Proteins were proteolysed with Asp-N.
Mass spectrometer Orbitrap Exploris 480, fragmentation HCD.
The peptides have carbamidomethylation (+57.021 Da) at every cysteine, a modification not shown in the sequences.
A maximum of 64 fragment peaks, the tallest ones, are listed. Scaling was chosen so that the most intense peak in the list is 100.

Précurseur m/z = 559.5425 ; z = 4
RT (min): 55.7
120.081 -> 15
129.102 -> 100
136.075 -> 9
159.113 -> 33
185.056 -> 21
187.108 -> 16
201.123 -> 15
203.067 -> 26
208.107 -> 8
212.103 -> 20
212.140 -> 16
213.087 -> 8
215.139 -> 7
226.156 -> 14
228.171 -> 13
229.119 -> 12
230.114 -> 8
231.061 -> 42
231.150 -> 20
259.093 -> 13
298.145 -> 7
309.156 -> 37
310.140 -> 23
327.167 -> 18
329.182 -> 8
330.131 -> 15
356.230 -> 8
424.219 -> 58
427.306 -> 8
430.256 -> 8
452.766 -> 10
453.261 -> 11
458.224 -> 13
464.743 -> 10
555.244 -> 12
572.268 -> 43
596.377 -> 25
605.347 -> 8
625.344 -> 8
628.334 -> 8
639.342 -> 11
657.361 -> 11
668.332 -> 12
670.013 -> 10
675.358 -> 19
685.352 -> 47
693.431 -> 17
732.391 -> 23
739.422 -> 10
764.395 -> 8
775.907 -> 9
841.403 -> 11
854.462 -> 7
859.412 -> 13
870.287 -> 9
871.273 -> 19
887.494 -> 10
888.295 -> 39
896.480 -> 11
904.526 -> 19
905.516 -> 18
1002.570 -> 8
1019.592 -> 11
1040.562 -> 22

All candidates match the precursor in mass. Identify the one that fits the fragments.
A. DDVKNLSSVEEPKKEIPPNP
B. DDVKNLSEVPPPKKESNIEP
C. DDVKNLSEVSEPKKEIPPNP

A, DDVKNLSSVEEPKKEIPPNP.

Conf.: secure, 99%
Fragment matches: {"159.113": "internal-SV-CO", "187.108": "internal-SV", "201.123": "internal-LS", "203.067": "a2", "212.103": "y2-H2O", "213.087": "y2-NH3", "226.156": "internal-PK", "228.171": "internal-VK", "229.119": "internal-VE", "230.114": "y2", "231.061": "b2", "259.093": "internal-EE", "309.156": "y3-H2O", "310.140": "y3-NH3", "327.167": "y3", "330.131": "b3", "356.230": "internal-KNL", "424.219": "y4", "452.766": "y8-H2O 2+", "453.261": "y8-NH3 2+", "458.224": "b4", "555.244": "b5-NH3", "572.268": "b5", "596.377": "internal-PKKEI", "639.342": "y11 2+", "657.361": "a6", "668.332": "b6-NH3", "685.352": "b6", "693.431": "internal-PKKEIP", "732.391": "y13 2+", "775.907": "y14 2+", "841.403": "b8-H2O", "859.412": "b8", "904.526": "y8-H2O", "905.516": "y8-NH3", "1002.570": "y9-NH3", "1019.592": "y9"}